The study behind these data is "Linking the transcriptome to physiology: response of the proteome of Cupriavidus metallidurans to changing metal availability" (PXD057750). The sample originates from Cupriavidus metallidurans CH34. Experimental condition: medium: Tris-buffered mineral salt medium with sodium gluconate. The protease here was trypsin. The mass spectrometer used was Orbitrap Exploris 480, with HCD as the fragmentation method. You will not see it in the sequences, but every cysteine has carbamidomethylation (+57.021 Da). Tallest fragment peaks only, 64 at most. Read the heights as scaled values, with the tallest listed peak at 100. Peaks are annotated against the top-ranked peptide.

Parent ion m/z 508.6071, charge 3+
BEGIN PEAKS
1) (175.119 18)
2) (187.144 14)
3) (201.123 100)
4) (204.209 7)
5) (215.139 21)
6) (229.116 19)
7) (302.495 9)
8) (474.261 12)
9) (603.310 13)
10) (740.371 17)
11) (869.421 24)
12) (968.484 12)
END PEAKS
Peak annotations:
y1: 175.119
y4: 474.261
y5: 603.310
y6: 740.371
y7: 869.421
y8: 968.484
b2: 229.116
a2: 201.123
internal LT-CO: 187.144
internal LT: 215.139
Match: DILTLVEHELGER
Match confidence: almost certain, 99%
Molecular formula: C66H110N18O23
Monoisotopic mass: 1522.7991 Da
Bond coverage: 7 of 12
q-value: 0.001
Protein: Bifunctional uridylyltransferase/uridylyl-removing enzyme (glnD, Q1LNG0)
Location: 736-748
Organism: Cupriavidus metallidurans
Measured neutral mass: 1522.799 Da
Order taken from the database: D1-I2, L3-L5, L10-E12